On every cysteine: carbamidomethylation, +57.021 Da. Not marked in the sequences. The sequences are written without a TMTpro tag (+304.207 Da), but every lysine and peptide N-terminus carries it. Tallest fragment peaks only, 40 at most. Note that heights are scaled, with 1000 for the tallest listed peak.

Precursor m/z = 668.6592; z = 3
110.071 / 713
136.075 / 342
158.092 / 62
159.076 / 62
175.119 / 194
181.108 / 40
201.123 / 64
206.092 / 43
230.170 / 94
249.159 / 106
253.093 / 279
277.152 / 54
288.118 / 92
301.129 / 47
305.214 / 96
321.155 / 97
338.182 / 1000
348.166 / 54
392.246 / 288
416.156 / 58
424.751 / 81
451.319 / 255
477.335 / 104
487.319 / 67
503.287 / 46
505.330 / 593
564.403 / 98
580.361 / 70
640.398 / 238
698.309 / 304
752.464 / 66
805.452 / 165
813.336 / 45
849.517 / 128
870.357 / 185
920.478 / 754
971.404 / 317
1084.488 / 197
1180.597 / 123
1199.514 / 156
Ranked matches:
1) SLYHDITGDTSGDYR | 99%
Modifications: only the fixed ones; Elemental formula: C80[13C]7H131N21[15N]2O31; Error: +0.0 ppm; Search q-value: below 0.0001; From protein: Annexin A11 (Anxa11, P97384); Position in protein: 478-492; Protein's organism: Mus musculus; Neutral mass: 2002.956 Da
Fragment assignments: 338.182 y_2, 920.478 b_5, 110.071 imm. H, 505.330 b_2, 136.075 imm. Y, 971.404 y_9, 698.309 y_6, 392.246 b_1, 253.093 int HD, 640.398 a_3, 1084.488 y_10, 175.119 y_1, 870.357 y_8, 805.452 b_4, 1199.514 y_11, 249.159 int LY-CO, 477.335 a_2, 321.155 y_2-NH3, 305.214 tag ion, 487.319 b_2-H2O, 159.076 int TG, 158.092 y_1-NH3, 416.156 int YHD, 277.152 int LY, 301.129 int YH, 813.336 y_7

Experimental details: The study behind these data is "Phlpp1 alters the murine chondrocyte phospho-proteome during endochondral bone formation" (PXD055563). Sample species: Mus musculus. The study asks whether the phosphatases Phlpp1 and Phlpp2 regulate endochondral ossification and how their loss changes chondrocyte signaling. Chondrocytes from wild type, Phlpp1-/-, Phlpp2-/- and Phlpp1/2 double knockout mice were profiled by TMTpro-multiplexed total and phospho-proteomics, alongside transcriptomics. Proteins were proteolysed with trypsin. Instrument used: Orbitrap Fusion Lumos.